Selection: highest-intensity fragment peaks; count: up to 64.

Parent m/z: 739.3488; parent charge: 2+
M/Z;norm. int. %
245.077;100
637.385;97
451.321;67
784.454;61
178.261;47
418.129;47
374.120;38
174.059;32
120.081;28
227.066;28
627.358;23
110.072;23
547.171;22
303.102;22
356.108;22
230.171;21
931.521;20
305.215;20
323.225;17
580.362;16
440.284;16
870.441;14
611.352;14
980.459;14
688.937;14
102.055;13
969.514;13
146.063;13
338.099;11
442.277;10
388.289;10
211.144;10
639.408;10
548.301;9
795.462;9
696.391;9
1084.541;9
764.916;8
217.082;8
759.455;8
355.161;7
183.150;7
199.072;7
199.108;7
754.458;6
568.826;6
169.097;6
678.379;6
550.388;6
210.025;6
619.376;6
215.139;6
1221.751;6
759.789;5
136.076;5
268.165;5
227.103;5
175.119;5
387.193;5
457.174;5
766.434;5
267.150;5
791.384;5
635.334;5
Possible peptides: {"(ac)-MEDEFFGEK(tmtpro)": "99%"}
Mods: acetylation on the N-terminus and a TMTpro tag on K9
Monoisotopic mass: 1476.6767 Da
Intensity explained: 47%
Cleavages seen: 8 of 8
Protein's organism: Mus musculus
Precursor neutral mass: 1476.683 Da
Annotated peaks: 102.055 -> imm(E); 120.081 -> imm(F); 146.063 -> a1; 174.059 -> b1; 303.102 -> b2; 305.215 -> whole tag; 356.108 -> EDE-H2O internal; 374.120 -> EDE internal; 418.129 -> b3; 451.321 -> y1; 547.171 -> b4; 580.362 -> y2; 619.376 -> y3-H2O; 637.385 -> y3; 784.454 -> y4; 931.521 -> y5

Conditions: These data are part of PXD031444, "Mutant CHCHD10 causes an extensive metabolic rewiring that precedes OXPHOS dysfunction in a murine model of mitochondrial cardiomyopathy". Sample from Mus musculus. Proteins were subjected to digestion with trypsin. Data were collected with HCD fragmentation on Orbitrap Fusion Lumos.